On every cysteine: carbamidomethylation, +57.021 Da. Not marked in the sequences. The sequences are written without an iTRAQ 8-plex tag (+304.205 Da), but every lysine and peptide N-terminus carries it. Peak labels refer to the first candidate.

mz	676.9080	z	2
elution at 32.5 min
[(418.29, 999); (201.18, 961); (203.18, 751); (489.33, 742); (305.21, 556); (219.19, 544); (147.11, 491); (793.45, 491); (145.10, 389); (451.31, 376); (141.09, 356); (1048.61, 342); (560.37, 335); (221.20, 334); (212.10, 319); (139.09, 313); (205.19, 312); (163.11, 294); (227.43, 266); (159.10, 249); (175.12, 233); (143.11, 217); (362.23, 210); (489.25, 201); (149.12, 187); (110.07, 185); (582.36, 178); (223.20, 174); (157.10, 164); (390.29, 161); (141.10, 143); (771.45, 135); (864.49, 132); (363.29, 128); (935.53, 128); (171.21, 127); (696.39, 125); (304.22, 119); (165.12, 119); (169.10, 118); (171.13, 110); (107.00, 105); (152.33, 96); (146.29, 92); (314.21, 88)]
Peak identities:
mz,ion
418.29,b1
489.33,b2
305.21,whole tag
793.45,y4
451.31,y1
560.37,b3
582.36,y2
390.29,a1
771.45,b5
864.49,y5
935.53,y6
696.39,y3
Interpretation: IAAPNMK (0.99)
Elemental formula: C46[13C]14H105N15[15N]2O15S
Calculated mass: 1351.8107 Da
Precursor mass error: -6.8 ppm
Share of listed intensity explained: 33%
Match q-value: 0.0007
Neutral mass: 1351.801 Da
Stretches of unproven order: none

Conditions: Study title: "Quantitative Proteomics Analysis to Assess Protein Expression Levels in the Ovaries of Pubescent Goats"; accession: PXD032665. Species sampled: Capra hircus. Sample details: strain: Anhui white goat; material: ovary; itraq mix: prepubertal and pubertal ovaries. The sample was digested using trypsin. Note that the instrument was Q Exactive HF.